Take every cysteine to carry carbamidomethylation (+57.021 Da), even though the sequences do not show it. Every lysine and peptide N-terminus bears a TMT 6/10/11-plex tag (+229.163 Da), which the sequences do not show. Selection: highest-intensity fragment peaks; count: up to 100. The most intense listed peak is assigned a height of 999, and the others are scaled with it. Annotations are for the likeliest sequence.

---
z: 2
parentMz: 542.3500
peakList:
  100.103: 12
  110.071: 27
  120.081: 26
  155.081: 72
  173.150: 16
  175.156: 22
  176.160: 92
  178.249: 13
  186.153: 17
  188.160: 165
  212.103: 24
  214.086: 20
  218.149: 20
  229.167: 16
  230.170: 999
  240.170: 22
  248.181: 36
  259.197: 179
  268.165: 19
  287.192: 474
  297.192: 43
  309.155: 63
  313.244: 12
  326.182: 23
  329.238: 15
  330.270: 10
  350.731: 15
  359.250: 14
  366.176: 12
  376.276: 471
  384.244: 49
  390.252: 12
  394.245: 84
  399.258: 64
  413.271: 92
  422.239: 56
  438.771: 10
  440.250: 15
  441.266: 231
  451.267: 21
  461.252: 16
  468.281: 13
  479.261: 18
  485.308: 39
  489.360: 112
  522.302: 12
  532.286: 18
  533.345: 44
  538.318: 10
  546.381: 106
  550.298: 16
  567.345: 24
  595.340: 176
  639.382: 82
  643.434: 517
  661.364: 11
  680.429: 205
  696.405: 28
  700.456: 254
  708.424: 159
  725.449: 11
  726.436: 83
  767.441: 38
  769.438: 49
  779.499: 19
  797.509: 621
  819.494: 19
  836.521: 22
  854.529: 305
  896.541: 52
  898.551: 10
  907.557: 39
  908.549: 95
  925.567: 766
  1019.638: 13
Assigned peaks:
376.276 → y1 +K
489.360 → y2 +I
546.381 → y3 +G
643.434 → y4 +P
700.456 → y5 +G
350.731 → y5++
797.509 → y6 +P
399.258 → y6++
287.192 → b1 +G
384.244 → b2 +P
441.266 → b3 +G
538.318 → b4 +P
595.340 → b5 +G
708.424 → b6 +I
359.250 → y1-NH3
259.197 → a1
413.271 → a3
567.345 → a5
680.429 → a6
533.345 → precursor-H2O++
155.081 → PG internal
212.103 → GPG internal
268.165 → PGI internal
309.155 → PGPG internal
422.239 → PGPGI internal
230.170 → tag ion
Peptide: GPGPGIK
Assignment confidence: 99%
Modified residues: only the fixed ones; Formula: C44[13C]8H88N10[15N]2O12; Calculated monoisotopic mass: 1082.6854 Da; Mass error: +0.1 ppm; Explained intensity: 67%; Bonds covered: 6 of 6; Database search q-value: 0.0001; Species: Homo sapiens; Precursor neutral mass: 1082.685 Da

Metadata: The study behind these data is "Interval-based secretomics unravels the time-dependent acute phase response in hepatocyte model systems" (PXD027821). The material is from Homo sapiens. Digested with trypsin. Measured on Q Exactive.